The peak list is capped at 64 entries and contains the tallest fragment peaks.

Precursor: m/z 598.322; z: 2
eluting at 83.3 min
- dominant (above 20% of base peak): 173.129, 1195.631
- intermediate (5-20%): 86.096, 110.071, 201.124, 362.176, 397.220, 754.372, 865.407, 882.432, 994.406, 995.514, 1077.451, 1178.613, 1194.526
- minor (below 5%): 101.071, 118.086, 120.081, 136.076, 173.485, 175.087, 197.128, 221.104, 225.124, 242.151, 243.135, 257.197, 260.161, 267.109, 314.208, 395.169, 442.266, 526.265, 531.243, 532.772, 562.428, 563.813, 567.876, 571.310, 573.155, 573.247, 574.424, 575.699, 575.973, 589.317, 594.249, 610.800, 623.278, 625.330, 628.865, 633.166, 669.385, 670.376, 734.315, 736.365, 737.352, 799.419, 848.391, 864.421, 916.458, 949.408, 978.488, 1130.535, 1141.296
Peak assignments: 260.161 is y2, 397.220 is y3, 526.265 is y4, 625.330 is y5, 754.372 is y6, 882.432 is y7, 995.514 is y8, 201.124 is b2, 314.208 is b3, 442.266 is b4, 571.310 is b5, 670.376 is b6, 799.419 is b7, 532.772 is b9++, 242.151 is y2-H2O, 243.135 is y2-NH3, 736.365 is y6-H2O, 737.352 is y6-NH3, 864.421 is y7-H2O, 865.407 is y7-NH3, 978.488 is y8-NH3, 173.129 is a2, 589.317 is prec-H2O++, 1195.631 is prec, 395.169 is internal EHQ, 86.096 is immonium L/I, 101.071 is immonium Q, 110.071 is immonium H
Possible peptides: {"SLLQEVEHQL": "near certain"}
PTMs: none; Chemical formula: C52H86N14O18; Theoretical neutral mass: 1194.6245 Da; Explained intensity: 70%; Species: Homo sapiens; Measured neutral mass: 1194.629 Da; Residues whose order the peaks leave open: S1-L2

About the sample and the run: Biological source: Homo sapiens. Experimental condition: run type: fraction series; strain: SK-N-MC expressing HLA-A*02:01; material: cells; health: Ewing sarcoma; treatment: untreated; extract: HLA class I peptides (bb7.2 immunoprecipitation); fraction: 7. A protease was not used on the sample before the peptides were measured. Measurements were performed with Orbitrap Fusion as the instrument.